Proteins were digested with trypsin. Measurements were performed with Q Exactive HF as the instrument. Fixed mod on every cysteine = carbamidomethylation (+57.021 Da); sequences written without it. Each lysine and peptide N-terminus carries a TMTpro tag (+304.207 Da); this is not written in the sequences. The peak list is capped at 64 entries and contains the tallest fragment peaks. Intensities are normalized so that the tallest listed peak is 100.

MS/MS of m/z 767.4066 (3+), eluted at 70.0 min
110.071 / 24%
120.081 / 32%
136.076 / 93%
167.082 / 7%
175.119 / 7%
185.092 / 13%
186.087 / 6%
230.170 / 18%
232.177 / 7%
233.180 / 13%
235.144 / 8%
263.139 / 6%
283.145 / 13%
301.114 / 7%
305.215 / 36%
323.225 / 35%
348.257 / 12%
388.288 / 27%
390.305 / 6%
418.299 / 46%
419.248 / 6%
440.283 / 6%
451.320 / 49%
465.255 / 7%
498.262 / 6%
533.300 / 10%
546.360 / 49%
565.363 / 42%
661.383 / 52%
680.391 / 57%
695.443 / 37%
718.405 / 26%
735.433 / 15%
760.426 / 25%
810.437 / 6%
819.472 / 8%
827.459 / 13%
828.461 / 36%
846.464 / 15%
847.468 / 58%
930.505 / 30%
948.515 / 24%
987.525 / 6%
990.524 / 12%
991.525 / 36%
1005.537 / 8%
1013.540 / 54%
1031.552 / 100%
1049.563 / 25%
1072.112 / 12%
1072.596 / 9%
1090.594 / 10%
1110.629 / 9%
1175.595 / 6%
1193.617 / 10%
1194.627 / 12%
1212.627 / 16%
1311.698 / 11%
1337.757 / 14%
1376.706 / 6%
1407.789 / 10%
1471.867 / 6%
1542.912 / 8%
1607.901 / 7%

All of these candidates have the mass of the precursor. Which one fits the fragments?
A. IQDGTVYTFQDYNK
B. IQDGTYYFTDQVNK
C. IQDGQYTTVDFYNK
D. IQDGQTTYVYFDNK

D, peptide IQDGQTTYVYFDNK. For the b and y ions, the match counts are 6 for A, 6 for B, 8 for C and 10 for D.

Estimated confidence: 0.99
Annotation: 451.320 y1+, 565.363 y2+, 680.391 y3+, 827.459 y4+, 990.524 y5+, 418.299 b1+, 546.360 b2+, 661.383 b3+, 718.405 b4+, 846.464 b5+, 810.437 y4-NH3+, 828.461 b5-H2O+, 1193.617 b8-H2O+, 390.305 a1+, 186.087 int GQ, 235.144 int YV-CO, 263.139 int YV, 301.114 int QDG, 120.081 immonium F, 136.076 immonium Y, 305.215 tag ion, 1194.627 b8-H2O+ iso1